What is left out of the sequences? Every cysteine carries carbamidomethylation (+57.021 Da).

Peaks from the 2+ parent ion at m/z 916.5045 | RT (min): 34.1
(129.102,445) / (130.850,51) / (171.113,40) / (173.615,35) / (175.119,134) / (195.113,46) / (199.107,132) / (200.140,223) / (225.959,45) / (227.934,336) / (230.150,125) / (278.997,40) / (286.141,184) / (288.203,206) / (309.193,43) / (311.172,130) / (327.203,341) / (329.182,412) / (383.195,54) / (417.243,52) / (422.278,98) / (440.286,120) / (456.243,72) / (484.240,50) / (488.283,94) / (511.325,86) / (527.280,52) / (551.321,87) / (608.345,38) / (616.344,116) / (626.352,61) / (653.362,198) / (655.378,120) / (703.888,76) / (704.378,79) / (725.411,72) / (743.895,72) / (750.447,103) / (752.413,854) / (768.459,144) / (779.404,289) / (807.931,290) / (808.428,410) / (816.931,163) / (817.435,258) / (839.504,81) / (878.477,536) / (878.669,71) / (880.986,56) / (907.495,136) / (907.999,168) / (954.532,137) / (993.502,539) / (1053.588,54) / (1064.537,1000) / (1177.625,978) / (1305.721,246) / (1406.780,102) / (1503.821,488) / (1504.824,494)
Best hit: AKEPTKLADVYQAELR
Certainty: 0.99
Other possibilities: none in contention
Modifications: none; Calculated monoisotopic mass: 1830.9840 Da; Explained intensity: 87%; Bonds covered: 15 of 15; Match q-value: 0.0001; Protein: Glial fibrillary acidic protein (Gfap, P03995); Location: 103-118; Order not shown by the fragments: none
Assignments: 1064.54 y9+, 1177.63 y10+, 752.41 y13++, 993.50 y8+, 878.48 y7+, 1504.82 y13+ isotope, 1503.82 y13+, 329.18 b3+, 808.43 y14-NH3++, 327.20 internal PTK, 807.93 y14-H2O++, 779.40 y6+, 817.44 y14++ isotope, 1305.72 y11+, 200.14 b2+, 288.20 y2+, 653.36 y11++, 286.14 internal ADV, 908.00 precursor-NH3++, 816.93 y14++, 768.46 b7+, 954.53 b9+, 907.50 precursor-H2O++, 175.12 y1+, 199.11 internal PT, 311.17 b3-H2O+, 230.15 internal TK, 440.29 internal PTKL, 655.38 b6+, 616.34 y5+, 750.45 b7-H2O+, 1406.78 y12+, 488.28 y4+, 511.33 internal PTKLA, 839.50 b8+, 703.89 y12++, 456.24 internal KEPT, 743.90 y13-NH3++, 626.35 internal PTKLAD, 880.99 y15++, 1053.59 b10+, 527.28 b5+, 417.24 y3+, 309.19 internal PTK-H2O, 171.11 internal PT-CO

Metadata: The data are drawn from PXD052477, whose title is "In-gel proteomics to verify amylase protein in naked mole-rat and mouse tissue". Species listed for the study: Mus musculus and Heterocephalus glaber. Recorded for this sample: extract: in-gel tryptic digest. The proteins were cleaved with trypsin. Precursors were fragmented using HCD; instrument: Orbitrap Exploris 480.